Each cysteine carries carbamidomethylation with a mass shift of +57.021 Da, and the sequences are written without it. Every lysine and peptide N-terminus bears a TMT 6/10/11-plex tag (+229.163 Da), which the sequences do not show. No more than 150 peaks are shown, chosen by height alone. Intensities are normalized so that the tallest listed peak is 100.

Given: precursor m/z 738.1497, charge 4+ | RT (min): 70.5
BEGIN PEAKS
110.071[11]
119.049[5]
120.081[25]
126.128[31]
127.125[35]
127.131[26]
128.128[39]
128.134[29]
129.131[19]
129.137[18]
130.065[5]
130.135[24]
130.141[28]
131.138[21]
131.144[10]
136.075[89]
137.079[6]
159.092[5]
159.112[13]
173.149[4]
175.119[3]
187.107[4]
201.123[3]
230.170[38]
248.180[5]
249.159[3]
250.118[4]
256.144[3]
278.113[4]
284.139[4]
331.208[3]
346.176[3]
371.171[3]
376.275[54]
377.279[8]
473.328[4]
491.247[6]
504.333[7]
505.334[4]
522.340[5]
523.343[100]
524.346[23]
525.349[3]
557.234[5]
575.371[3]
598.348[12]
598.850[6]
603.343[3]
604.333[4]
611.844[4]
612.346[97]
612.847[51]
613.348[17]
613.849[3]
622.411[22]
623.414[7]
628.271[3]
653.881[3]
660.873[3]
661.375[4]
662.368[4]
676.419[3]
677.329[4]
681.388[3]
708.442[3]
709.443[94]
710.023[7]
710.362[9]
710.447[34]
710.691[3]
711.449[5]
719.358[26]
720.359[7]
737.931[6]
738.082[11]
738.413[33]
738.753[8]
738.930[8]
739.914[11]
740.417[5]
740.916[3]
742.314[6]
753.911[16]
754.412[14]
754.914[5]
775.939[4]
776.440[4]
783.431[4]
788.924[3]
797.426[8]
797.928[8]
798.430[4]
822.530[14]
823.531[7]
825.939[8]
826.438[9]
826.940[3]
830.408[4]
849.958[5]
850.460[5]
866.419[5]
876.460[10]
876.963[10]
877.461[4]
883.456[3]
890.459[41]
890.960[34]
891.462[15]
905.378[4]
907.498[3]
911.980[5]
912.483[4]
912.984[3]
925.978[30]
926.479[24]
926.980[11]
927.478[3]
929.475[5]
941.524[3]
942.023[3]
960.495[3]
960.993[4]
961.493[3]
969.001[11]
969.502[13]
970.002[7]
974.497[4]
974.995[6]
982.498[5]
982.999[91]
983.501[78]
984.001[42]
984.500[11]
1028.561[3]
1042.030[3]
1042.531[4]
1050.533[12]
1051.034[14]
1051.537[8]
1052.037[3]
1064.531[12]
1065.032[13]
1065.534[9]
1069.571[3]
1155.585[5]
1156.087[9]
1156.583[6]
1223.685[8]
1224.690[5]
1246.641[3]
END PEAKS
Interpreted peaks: y1 +K 376.275; y2 +F 523.343; y3 +V 622.411; y4 +S 709.443; y5 +I 822.530; b2 +TC 491.247; b3 +I 604.333; b4 +D 719.358; b5 +F 866.419; b6 +K 1223.685; b6^2 612.346; b7^2 +P 660.873; b8^2 +W 753.911; b9^2 +S 797.426; b10^2 +G 825.939; b11^2 +E 890.459; b12^2 +A 925.978; b13^2 +N 982.999; b14^2 +Y 1064.531; y2-H2O 505.334; b6-H2O^2 603.343; b16-H2O^2 1155.585; internal SV-CO 159.112; internal SV 187.107; internal IS 201.123; internal NY-CO 250.118; internal PW-CO 256.144; internal NY 278.113; internal PW 284.139; internal PWS 371.171; internal PWSGE 557.234; internal PWSGEA 628.271; immonium F 120.081; immonium Y 136.075; immonium W 159.092; whole tag 230.170; reporter ion 126.128; reporter ion 127.125; reporter ion 127.131; reporter ion 128.128; reporter ion 128.134; reporter ion 129.131; reporter ion 129.137; reporter ion 130.135; reporter ion 130.141; reporter ion 131.138; reporter ion 131.144; immonium Y 13C 137.079; y1 13C 377.279; y2 13C 524.346; y2 13C2 525.349; b6^2 13C 612.847; b6^2 13C2 613.348; b6^2 13C3 613.849; y3 13C 623.414; b7^2 13C 661.375; y4 13C 710.447; y4 13C2 711.449; b4 13C 720.359; b8^2 13C 754.412; b8^2 13C2 754.914; b9^2 13C 797.928; b9^2 13C2 798.430; y5 13C 823.531; b10^2 13C 826.438; b10^2 13C2 826.940; b11^2 13C 890.960; b11^2 13C2 891.462; b12^2 13C 926.479; b12^2 13C2 926.980; b12^2 13C3 927.478; b13^2 13C 983.501; b13^2 13C2 984.001; b13^2 13C3 984.500; b14^2 13C 1065.032; b14^2 13C2 1065.534; b16-H2O^2 13C 1156.087; b16-H2O^2 13C2 1156.583; b6 13C 1224.690
Candidate sequences:
1) TCIDFKPWSGEANYISVFK [almost certain]
Elemental formula: C129[13C]12H212N27[15N]3O36S; Precursor error: -0.6 ppm; Matched intensity: 80%; Backbone bonds with an ion: 17 of 18; Protein match: Meprin A subunit beta (Mep1b, Q61847); Location: 103-121; Stretches of unproven order: T1-C2

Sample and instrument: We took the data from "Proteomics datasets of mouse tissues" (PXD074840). This sample is of Mus musculus origin. Experimental condition: strain: C57BL/6N; sex: male and female mixed in TMT set. The peptides result from digestion with trypsin. Peptides were fragmented with HCD and the spectra were recorded on Orbitrap Exploris 240.